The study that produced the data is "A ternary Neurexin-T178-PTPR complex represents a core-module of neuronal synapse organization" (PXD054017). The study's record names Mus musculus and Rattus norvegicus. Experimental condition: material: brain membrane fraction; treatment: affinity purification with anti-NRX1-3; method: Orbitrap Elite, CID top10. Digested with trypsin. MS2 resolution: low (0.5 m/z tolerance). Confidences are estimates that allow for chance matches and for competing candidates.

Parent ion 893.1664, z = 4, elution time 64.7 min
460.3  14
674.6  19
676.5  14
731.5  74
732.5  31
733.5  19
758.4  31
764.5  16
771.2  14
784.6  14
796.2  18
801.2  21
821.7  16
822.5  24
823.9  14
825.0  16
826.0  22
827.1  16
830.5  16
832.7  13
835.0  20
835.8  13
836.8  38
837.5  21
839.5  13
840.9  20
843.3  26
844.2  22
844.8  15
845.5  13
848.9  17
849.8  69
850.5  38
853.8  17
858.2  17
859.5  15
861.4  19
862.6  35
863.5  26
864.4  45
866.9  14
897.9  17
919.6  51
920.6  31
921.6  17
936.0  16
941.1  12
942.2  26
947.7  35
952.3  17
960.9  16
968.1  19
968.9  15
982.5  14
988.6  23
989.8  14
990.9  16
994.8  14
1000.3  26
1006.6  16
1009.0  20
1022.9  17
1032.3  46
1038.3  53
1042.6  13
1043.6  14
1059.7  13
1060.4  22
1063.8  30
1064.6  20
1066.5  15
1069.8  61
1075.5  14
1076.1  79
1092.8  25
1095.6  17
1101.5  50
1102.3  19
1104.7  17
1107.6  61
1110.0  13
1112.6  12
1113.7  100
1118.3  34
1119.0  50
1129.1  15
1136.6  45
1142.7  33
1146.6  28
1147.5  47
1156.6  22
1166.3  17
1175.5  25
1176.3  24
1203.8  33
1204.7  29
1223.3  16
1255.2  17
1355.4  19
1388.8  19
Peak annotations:
| m/z | ion |
|---|---|
| 460.3 | y4 |
| 674.6 | y6 |
| 676.5 | b10^2 |
| 731.5 | y7 |
| 732.5 | y7 M+1 |
| 836.8 | y18^2 or b22^3 |
| 862.6 | y8 |
| 919.6 | y9 |
| 920.6 | y9 M+1 |
| 1006.6 | y10 |
| 1063.8 | y11 |
| 1064.6 | y11 M+1 |
| 1118.3 | b18^2 |
| 1146.6 | b19^2 or y12-H2O |
| 1203.8 | b21^2 |
Plausible peptides:
#1 KEC(+57.02)ENC(+57.02)DC(+71.04)LQGFQLTHSLGGGTGSGMGTLLISK 55%